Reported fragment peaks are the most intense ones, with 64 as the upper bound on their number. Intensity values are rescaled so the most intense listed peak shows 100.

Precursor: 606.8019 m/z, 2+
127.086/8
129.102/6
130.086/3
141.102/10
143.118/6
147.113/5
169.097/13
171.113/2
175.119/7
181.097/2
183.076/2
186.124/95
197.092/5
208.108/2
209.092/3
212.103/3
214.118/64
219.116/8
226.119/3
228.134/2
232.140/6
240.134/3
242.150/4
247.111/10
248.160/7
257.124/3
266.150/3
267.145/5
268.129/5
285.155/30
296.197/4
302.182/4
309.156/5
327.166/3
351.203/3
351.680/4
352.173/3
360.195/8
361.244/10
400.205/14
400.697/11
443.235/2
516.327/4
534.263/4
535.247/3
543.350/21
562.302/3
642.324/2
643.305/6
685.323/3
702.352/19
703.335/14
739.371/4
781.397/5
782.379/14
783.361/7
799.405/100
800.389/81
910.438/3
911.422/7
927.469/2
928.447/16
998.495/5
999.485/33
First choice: NVAQ[Deamidated]PPASSQGR
Confidence: 98%
Modified residues: deamidation on Q4 | Precursor error: -0.2 ppm | Species: Homo sapiens | Observed mass: 1211.589 Da | Stretches of unproven order: N1-V2, P6-A7
What each peak is:
internal PA-CO 141.102
internal VA-CO 143.118
internal PA 169.097
internal VA 171.113
y(1) 175.119
a(2) 186.124
b(2)-NH3 197.092
b(2) 214.118
y(2) 232.140
internal PPA 266.150
b(3)-H2O 267.145
b(3)-NH3 268.129
b(3) 285.155
y(7)(2+) 351.680
y(3) 360.195
y(8)(2+) 400.205
y(5) 534.263
y(7)-NH3 685.323
y(7) 702.352
y(8)-H2O 781.397
y(8)-NH3 782.379
y(8) 799.405
y(9)-H2O 910.438
y(9)-NH3 911.422
y(9) 928.447
y(10) 999.485

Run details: Organism: Homo sapiens. The digest was prepared with trypsin. Frag. method: HCD.